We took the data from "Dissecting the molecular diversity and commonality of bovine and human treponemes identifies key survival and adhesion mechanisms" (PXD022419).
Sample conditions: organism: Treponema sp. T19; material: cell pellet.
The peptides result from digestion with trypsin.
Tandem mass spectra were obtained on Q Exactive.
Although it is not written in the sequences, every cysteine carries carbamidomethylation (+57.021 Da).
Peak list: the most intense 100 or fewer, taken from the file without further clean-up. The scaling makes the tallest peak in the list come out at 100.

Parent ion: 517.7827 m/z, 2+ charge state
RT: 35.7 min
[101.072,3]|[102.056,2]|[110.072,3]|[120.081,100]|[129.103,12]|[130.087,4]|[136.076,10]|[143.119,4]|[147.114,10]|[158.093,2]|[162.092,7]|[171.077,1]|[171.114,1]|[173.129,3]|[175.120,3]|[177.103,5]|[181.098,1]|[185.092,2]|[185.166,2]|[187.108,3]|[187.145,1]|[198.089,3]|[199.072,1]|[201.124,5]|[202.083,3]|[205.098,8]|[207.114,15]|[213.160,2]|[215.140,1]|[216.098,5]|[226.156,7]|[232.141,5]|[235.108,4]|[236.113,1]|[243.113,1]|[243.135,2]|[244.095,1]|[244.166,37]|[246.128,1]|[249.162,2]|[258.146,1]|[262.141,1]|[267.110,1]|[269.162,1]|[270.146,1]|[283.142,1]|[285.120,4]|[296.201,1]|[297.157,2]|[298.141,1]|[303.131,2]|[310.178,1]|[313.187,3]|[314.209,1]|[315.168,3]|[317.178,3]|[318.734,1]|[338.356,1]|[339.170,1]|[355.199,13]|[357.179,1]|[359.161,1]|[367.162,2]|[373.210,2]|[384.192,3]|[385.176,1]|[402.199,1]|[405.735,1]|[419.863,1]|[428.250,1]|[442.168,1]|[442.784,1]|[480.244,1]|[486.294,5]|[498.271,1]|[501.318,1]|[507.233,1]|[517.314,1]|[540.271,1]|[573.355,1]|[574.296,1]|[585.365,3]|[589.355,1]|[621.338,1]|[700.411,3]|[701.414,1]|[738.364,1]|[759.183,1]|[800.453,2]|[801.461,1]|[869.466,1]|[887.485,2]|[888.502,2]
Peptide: FSNTVLEPK (prob. 99%)
Modified residues: none
Formula: C47H75N11O15
Precursor mass error: +6.2 ppm
Share of listed intensity explained: 71%
Precursor neutral mass: 1033.551 Da
Stretches of unproven order: N3-T4
Fragment assignments: {"120.08": "immonium F", "244.17": "y2", "207.11": "a2", "355.20": "y3-H2O", "129.10": "y1-H2O", "147.11": "y1", "226.16": "y2-H2O", "216.10": "internal NT", "201.12": "internal TV", "486.29": "y4", "285.12": "internal SNT-H2O", "130.09": "y1-NH3", "235.11": "b2", "315.17": "internal NTV", "198.09": "internal NT-H2O", "202.08": "internal SN", "585.37": "y5", "173.13": "internal TV-CO", "303.13": "internal SNT", "297.16": "internal NTV-H2O", "800.45": "y7", "185.17": "internal VL-CO", "373.21": "y3", "102.06": "immonium E", "243.14": "internal LE", "887.49": "y8", "213.16": "internal VL", "314.21": "internal TVL", "428.25": "internal NTVL", "215.14": "internal LE-CO", "869.47": "y8-H2O", "402.20": "internal SNTV", "801.46": "y7 M+1", "236.11": "b2 M+1"}